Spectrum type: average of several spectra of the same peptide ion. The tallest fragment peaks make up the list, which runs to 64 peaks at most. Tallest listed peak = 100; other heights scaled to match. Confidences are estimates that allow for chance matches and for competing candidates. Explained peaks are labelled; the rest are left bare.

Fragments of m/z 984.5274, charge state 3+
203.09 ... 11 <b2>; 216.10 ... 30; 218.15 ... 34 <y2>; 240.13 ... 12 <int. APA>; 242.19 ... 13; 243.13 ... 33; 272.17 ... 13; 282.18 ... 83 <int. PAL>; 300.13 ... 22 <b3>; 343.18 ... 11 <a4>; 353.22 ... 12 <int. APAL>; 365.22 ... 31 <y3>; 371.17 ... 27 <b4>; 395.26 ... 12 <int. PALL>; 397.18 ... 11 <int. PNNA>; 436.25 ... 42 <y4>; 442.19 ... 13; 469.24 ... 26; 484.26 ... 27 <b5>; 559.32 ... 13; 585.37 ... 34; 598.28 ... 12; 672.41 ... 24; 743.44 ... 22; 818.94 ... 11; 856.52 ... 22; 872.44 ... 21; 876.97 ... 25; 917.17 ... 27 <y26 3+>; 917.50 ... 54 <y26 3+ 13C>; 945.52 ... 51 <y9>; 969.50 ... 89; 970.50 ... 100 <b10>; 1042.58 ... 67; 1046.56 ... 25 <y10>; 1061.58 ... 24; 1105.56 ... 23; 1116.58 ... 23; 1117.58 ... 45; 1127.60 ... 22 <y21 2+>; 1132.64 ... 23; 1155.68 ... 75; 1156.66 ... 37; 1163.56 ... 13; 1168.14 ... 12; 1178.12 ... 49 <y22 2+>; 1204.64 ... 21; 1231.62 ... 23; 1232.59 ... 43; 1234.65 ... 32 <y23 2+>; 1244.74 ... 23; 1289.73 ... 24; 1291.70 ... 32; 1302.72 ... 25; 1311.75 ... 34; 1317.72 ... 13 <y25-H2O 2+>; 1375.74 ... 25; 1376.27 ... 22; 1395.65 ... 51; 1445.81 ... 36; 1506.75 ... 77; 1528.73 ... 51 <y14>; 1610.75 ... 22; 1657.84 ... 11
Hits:
  MAPALLTGNTIVIKPSEFTPNNAIAFAK with a sodium ion in place of a proton (+21.982 Da) (unlocalised) (fairly confident, 90%)
Protein match: Lactaldehyde dehydrogenase (aldA, P25553) | Position in protein: 163-190 | Organism: Escherichia coli

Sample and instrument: Sampled organism(s): Escherichia coli. Fragmentation was done with HCD.